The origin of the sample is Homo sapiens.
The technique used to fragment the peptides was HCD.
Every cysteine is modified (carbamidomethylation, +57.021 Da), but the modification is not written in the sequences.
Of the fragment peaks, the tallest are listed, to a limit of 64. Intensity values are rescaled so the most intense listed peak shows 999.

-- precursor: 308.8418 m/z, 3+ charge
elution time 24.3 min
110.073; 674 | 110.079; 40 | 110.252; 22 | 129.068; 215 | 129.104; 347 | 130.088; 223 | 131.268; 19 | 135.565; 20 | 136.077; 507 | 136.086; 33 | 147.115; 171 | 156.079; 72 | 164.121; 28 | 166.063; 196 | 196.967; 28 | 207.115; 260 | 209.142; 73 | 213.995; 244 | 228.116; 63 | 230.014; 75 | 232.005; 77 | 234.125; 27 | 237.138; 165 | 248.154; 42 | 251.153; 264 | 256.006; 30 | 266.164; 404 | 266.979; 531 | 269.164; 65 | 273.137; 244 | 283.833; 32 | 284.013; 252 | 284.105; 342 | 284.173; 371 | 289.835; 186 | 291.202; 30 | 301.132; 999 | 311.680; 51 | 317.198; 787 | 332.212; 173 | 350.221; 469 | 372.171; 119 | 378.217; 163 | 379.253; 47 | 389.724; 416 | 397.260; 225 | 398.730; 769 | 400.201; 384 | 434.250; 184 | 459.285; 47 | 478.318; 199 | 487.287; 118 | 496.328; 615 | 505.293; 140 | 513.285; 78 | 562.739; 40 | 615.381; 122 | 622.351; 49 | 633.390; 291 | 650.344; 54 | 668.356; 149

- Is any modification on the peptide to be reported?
  No reportable modification.

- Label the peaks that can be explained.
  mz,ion
110.073,Imm-H
129.068,b(2)
129.104,y(1)-H2O
130.088,y(1)-NH3
136.077,Imm-Y
147.115,y(1)
266.164,y(2)-H2O
284.173,y(2)
289.835,y(7)+++
317.198,y(5)++
350.221,HVL internal
372.171,AYH internal
397.260,y(3)
398.730,y(6)++
400.201,YHV internal
434.250,y(7)++
478.318,y(4)-H2O
496.328,y(4)
513.285,YHVL internal
633.390,y(5)

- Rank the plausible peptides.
  GAYHVLHK [firm]